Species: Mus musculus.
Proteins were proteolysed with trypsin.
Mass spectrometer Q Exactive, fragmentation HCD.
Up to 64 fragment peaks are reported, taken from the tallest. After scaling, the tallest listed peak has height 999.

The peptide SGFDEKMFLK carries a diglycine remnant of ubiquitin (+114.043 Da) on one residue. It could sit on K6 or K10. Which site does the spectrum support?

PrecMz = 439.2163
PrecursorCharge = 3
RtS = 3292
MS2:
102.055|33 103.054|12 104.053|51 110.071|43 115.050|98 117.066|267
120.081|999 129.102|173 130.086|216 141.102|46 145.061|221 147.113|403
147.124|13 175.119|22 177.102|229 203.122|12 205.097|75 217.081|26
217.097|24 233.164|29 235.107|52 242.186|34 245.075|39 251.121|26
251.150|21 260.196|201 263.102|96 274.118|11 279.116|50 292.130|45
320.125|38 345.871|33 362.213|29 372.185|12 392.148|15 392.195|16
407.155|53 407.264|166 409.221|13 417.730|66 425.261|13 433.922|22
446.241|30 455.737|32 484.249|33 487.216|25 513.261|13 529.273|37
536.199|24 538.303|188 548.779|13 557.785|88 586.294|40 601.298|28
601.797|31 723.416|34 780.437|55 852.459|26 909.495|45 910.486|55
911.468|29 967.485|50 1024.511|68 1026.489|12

So it is K6: SGFDEK(gg)MFLK. Compatible with y1 at 147.113, y2 at 260.196 and y4 at 538.303: K6. Not compatible: K10.

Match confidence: secure, 99%
Annotation:
102.055: immonium E
104.053: immonium M
117.066: a2
120.081: immonium F
129.102: y1-H2O
130.086: y1-NH3
145.061: b2
147.113: y1
177.102: internal GF-CO
205.097: internal GF
217.081: internal DE-CO
235.107: internal FD-CO
242.186: y2-H2O
245.075: internal DE
251.121: internal MF-CO
260.196: y2
263.102: internal FD
274.118: b3-H2O
279.116: internal MF
292.130: b3
320.125: internal GFD
372.185: internal EK(gg)
392.148: internal FDE
407.155: b4
407.264: y3
446.241: y6-H2O(2+)
487.216: internal DEK(gg)
536.199: b5
538.303: y4
586.294: y8(2+)
780.437: y5
1024.511: y7